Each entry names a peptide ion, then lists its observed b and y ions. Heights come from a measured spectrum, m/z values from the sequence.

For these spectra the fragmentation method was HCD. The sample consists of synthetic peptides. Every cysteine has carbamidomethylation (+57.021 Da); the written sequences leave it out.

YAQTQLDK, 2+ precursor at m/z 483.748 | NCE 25
[
- 147.113  7 (y1)
- 235.108  63 (b2)
- 262.140  13 (y2)
- 363.166  12 (b3)
- 366.698  16 (y6(2+))
- 375.224  9 (y3)
- 402.217  4 (y7(2+))
- 464.214  3 (b4)
- 503.282  8 (y4)
- 592.273  2 (b5)
- 604.330  50 (y5)
- 705.357  2 (b6)
- 732.389  100 (y6)
- 803.426  56 (y7)
- 820.384  2 (b7)
]

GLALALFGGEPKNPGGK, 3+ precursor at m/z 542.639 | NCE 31
[
- 147.113  10 (y1)
- 171.113  79 (b2)
- 204.134  4 (y2)
- 242.150  72 (b3)
- 261.156  15 (y3)
- 349.203  46 (y7(2+))
- 355.234  9 (b4)
- 358.208  96 (y4)
- 413.725  1 (y8(2+))
- 426.271  10 (b5)
- 442.235  2 (y9(2+))
- 470.746  10 (y10(2+))
- 539.355  4 (b6)
- 544.280  46 (y11(2+))
- 600.346  5 (y6)
- 600.822  21 (y12(2+))
- 636.341  20 (y13(2+))
- 683.380  2 (b14(2+))
- 692.883  8 (y14(2+))
- 697.399  100 (y7)
- 728.401  8 (y15(2+))
- 826.442  7 (y8)
- 883.463  22 (y9)
- 940.485  79 (y10)
- 1087.553  44 (y11)
- 1200.637  6 (y12)
- 1271.674  3 (y13)
]

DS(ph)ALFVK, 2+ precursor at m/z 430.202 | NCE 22
[
- 147.113  77 (y1)
- 246.181  43 (y2)
- 253.670  6 (y4(2+))
- 283.033  21 (b2)
- 354.070  17 (b3)
- 393.250  100 (y3)
- 467.154  18 (b4)
- 506.334  98 (y4)
- 577.371  62 (y5)
- 614.222  6 (b5)
- 744.369  7 (y6)
]

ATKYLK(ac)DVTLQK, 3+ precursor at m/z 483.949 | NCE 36
[
- 147.113  37 (y1)
- 173.092  22 (b2)
- 275.171  62 (y2)
- 301.187  18 (b3)
- 388.255  44 (y3)
- 431.737  2 (b7(2+))
- 437.256  4 (y7(2+))
- 464.250  47 (b4)
- 489.303  100 (y4)
- 577.334  37 (b5)
- 588.372  34 (y5)
- 639.377  11 (y10(2+))
- 689.901  2 (y11(2+))
- 703.398  65 (y6)
- 747.440  8 (b6)
- 862.467  24 (b7)
- 873.504  23 (y7)
- 961.535  2 (b8)
- 986.588  14 (y8)
- 1149.651  19 (y9)
]

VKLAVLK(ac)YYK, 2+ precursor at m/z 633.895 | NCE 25
[
- 147.113  4 (y1)
- 228.171  33 (b2)
- 310.176  4 (y2)
- 341.255  11 (b3)
- 412.292  6 (b4)
- 473.239  6 (y3)
- 511.360  7 (b5)
- 520.313  2 (y8(2+))
- 584.360  30 (y9(2+))
- 643.345  9 (y4)
- 756.429  17 (y5)
- 794.550  3 (b7)
- 855.497  17 (y6)
- 926.535  43 (y7)
- 957.613  3 (b8)
- 1039.619  100 (y8)
- 1120.677  5 (b9)
]